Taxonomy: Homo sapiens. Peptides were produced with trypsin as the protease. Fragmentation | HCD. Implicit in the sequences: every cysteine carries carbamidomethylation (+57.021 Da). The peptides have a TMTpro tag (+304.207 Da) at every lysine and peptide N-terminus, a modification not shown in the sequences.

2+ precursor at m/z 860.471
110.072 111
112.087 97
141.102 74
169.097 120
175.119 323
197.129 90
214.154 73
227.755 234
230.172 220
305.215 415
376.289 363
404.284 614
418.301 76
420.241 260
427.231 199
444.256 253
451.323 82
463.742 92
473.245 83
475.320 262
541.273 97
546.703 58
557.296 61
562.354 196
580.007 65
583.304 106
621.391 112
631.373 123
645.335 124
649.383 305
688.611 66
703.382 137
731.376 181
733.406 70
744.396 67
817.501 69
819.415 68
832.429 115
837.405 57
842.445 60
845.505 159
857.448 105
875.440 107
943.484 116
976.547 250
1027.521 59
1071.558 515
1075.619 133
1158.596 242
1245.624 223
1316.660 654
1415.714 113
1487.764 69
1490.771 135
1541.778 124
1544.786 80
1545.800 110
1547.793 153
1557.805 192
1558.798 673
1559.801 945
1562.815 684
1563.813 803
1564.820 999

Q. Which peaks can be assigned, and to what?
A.
175.119	y1
444.256	y4
645.335	y6
744.396	y7
875.440	y8
1071.558	y10
1158.596	y11
1245.624	y12
1316.660	y13
404.284	b1
475.320	b2
562.354	b3
649.383	b4
845.505	b6
976.547	b7
1075.619	b8
427.231	y4-17
541.273	y5-17
631.373	b4-18
376.289	a1
621.391	a4
112.087	R-17 immonium
305.215	cleaved tag

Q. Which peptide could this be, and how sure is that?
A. VASSPVMVSNPATR - 99%

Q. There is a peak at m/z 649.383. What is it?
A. m/z: 649.383 | Ion: b4 | Description: the first 4 residues (VASS), charge 1+

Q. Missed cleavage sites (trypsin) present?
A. The peptide contains none.